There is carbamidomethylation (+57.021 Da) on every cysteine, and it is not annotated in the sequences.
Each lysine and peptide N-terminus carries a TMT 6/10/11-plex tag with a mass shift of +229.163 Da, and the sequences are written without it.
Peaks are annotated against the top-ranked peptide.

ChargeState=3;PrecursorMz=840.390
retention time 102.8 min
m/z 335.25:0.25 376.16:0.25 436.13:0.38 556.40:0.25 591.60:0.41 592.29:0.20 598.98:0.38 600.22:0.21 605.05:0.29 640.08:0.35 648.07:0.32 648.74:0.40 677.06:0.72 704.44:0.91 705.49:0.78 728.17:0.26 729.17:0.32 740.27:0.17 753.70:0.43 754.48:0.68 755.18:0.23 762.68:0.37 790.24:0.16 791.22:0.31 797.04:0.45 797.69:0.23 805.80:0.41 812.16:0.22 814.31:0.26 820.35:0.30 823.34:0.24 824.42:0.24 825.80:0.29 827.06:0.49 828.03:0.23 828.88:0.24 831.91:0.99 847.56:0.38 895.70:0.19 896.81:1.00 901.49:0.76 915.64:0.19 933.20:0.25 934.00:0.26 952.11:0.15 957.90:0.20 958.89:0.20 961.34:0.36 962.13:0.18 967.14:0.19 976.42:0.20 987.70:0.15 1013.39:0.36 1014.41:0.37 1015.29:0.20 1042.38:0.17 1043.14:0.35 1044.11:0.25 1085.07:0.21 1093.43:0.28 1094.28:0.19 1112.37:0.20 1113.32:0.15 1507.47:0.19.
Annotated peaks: {"896.81": "b13^2", "704.44": "b10^2", "827.06": "y6", "753.70": "b11^2", "598.98": "y4", "436.13": "y3", "961.34": "b14^2", "1013.39": "y7", "640.08": "b9^2 or b4-NH3", "820.35": "b5", "728.17": "y5", "933.20": "b6", "335.25": "y2", "828.03": "y6 isotope", "1112.37": "y8", "1042.38": "b15^2", "1113.32": "y8 isotope"}
Interpretation: SPQDYINCAEVWVEYTCR
Confidence: confident, 99%
Not ruled out: nothing close
PTMs: only the fixed ones
Chemical formula: C107[13C]4H164N27[15N]O35S2
Monoisotopic mass: 2518.1460 Da
Explained intensity: 30%
Taxon: Mus musculus
Precursor neutral mass: 2518.148 Da

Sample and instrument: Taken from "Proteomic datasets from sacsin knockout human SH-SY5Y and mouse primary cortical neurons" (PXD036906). The material is from Mus musculus. Enzyme: trypsin. MS2 fragmentation method: CID. Fragment tolerance: 0.5 m/z.